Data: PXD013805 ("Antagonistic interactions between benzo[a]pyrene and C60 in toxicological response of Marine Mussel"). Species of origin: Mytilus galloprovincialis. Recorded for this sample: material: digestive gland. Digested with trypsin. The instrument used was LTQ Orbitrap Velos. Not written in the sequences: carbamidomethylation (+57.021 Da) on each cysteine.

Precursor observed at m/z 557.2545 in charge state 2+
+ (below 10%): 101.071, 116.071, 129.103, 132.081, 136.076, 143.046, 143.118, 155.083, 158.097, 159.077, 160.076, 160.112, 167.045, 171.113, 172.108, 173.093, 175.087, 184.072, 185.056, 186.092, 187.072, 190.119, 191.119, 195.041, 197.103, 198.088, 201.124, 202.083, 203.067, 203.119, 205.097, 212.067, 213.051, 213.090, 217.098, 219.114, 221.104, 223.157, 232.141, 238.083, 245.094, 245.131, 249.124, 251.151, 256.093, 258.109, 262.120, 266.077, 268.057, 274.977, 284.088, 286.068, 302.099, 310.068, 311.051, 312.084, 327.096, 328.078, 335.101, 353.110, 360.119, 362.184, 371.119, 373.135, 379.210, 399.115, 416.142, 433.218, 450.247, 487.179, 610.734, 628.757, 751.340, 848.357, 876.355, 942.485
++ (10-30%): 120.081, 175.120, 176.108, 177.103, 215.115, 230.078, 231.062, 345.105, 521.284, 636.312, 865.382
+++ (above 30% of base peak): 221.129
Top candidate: TFNDDAAFGR
Match confidence: firm, 99%
Modified residues: none | Chemical formula: C48H68N14O17 | Measured neutral mass: 1112.494 Da
Ion assignments: y1 175.12; y2 232.14; y3 379.21; y4 450.25; y5 521.28; y6 636.31; y7 751.34; y8 865.38; b2 249.12; y2-17 215.12; y3-17 362.18; y4-17 433.22; y8-17 848.36; a2 221.13; int. DA-28 159.08; int. FG-28 177.10; int. DA 187.07; int. AF-28 191.12; int. ND-28 202.08; int. DD-28 203.07; int. FG 205.10; int. AF 219.11; int. ND 230.08; int. DD 231.06; int. DAA 258.11; int. FN 262.12; int. DDA 302.10; int. NDD 345.11; int. DDAA 373.14; int. NDDA 416.14; imm. F 120.08